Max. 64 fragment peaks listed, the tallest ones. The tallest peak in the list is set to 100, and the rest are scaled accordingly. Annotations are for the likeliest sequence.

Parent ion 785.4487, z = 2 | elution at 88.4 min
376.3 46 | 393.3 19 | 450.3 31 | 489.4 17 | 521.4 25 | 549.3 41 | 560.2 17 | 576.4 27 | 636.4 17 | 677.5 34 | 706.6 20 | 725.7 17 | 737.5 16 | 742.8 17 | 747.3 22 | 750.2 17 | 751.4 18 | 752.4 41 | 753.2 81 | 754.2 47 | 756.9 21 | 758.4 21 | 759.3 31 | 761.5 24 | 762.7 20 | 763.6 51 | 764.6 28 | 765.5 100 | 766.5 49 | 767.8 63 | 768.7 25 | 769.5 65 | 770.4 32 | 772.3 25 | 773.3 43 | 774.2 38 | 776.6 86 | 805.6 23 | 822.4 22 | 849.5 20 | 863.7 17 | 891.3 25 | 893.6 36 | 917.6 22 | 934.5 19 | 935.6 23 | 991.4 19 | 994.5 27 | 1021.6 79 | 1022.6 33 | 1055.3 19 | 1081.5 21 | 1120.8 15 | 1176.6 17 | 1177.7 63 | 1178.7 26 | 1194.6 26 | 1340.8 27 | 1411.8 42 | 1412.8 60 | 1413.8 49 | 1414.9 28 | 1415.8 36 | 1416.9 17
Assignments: y1 +K(tmt) = 376.3, y2 +L = 489.4, y3 +S = 576.4, y4 +T = 677.5, y5 +Q = 805.6, y6 +E = 934.5, y7 +S = 1021.6, y8 +V = 1120.8, y9 +G = 1177.7, b1 +(tmt)-Y = 393.3, b2 +G = 450.3, b3 +V = 549.3, b4 +S = 636.4, b5 +E = 765.5, b6 +Q = 893.6, b7 +T = 994.5, b8 +S = 1081.5, b9 +L = 1194.6, b5-H2O = 747.3, b9-H2O = 1176.6, a3 = 521.4, p-H2O++ = 776.6, b5 iso1 = 766.5, y7 iso1 = 1022.6, y9 iso1 = 1178.7
Sequence: (tmt)-YGVSEQTSLK(tmt), confident
Elemental formula: C64[13C]8H118N14[15N]2O22
Mass error: +0.8 ppm
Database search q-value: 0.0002

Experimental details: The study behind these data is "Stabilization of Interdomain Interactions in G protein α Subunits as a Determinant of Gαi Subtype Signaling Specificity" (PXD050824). Material from Homo sapiens was analysed. The digest was prepared with trypsin. Which instrument and fragmentation? Orbitrap Fusion and CID. MS2 resolution: low (0.5 m/z tolerance).